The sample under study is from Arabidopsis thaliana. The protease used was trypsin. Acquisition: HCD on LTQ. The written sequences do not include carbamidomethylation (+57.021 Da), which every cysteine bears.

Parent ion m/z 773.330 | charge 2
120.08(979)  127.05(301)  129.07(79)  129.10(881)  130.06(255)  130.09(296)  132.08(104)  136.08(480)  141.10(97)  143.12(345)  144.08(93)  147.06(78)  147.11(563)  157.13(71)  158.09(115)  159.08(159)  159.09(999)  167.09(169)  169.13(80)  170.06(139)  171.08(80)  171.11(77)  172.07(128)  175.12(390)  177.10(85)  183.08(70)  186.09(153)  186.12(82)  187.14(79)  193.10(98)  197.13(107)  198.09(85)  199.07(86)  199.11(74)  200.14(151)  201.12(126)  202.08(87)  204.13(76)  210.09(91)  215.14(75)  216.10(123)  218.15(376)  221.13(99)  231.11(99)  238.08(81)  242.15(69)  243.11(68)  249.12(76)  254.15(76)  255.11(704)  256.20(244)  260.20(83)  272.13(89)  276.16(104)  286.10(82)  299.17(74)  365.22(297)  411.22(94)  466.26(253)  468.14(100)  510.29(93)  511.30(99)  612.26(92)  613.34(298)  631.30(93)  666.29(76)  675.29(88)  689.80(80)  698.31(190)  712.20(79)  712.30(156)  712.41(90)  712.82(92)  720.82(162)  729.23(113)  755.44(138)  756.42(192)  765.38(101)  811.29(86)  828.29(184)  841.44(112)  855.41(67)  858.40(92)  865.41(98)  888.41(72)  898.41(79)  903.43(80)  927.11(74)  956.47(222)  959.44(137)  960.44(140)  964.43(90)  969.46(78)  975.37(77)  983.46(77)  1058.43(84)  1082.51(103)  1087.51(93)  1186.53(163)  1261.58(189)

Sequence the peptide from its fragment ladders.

Since the precursor at m/z 773.330 has charge 2+, its neutral mass is 1544.645 Da.

y ladder as read from the C-terminus, with water plus a proton (19.018) as the base:
y1 147.11: +128.09 = K
y2 218.15: +71.04 = A
y3 365.22: +147.07 = F
y4 466.26: +101.04 = T
y5 613.34: +147.08 = F
y6 712.41: +99.07 = V
y7 841.44: +129.03 = E
y8 956.47: +115.03 = D
y10 1186.53: +230.06 = a gap consistent with D + D
From the last y ion up to MH+: 359.12 = an open gap

Together the steps give (359.12 Da)(230.06 Da)DEVFTFAK, with each open stretch written as its mass.

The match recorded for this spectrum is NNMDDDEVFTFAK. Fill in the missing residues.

359.12 Da is NNM, whose residues add up to 359.126.
230.06 Da is DD, whose residues add up to 230.054.
Whole peptide: calculated 1544.645 Da, measured 1544.645.

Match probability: 0.99
Labelled peaks:
- immonium F, 120.08
- y1-H2O, 129.10
- y1, 147.11
- y2, 218.15
- y5, 613.34
- y3, 365.22
- y1-NH3, 130.09
- y4, 466.26
- y8, 956.47
- y10, 1186.53
- y2-H2O, 200.14
- y2-NH3, 201.12
- y7, 841.44
- y6, 712.41